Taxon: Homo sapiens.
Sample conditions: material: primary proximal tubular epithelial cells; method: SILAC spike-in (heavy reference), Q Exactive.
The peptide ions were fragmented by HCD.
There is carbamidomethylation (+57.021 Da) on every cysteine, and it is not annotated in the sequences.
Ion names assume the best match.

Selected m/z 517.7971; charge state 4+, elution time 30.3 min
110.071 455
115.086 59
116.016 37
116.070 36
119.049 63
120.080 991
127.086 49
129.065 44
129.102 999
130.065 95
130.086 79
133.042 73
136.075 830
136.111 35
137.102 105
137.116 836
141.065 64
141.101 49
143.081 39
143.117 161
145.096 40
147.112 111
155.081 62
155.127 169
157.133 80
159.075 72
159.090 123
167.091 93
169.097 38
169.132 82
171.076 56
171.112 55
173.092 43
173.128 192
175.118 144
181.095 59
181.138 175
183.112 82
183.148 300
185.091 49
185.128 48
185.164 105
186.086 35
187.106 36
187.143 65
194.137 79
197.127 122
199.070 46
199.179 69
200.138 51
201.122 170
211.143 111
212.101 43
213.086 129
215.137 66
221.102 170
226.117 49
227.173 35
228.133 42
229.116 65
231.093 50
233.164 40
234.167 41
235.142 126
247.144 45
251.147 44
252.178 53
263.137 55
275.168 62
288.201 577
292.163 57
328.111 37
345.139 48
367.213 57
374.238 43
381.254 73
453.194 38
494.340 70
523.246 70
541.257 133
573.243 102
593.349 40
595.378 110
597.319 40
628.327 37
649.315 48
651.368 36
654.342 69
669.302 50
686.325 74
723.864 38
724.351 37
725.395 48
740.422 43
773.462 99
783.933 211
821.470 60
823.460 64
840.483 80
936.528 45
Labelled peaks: [(147.112, "y1 +K"), (275.168, "y3 +GA"), (374.238, "y4 +V"), (740.422, "y15²⁺"), (783.933, "y16²⁺ +S"), (840.483, "y17²⁺ +L"), (292.163, "b2 +YK"), (129.102, "y1-H2O"), (130.086, "y1-NH3"), (200.138, "y2-H2O"), (201.122, "y2-NH3"), (110.071, "imm. H"), (136.075, "imm. Y")]
Likeliest peptide: YKPLSSSAVVRNALAHVGAK (confidence 90%)
Precursor mass error: +0.2 ppm; Matched intensity: 27%; Protein match: Protein LRATD2 (LRATD2, Q96KN1); Taxon: Homo sapiens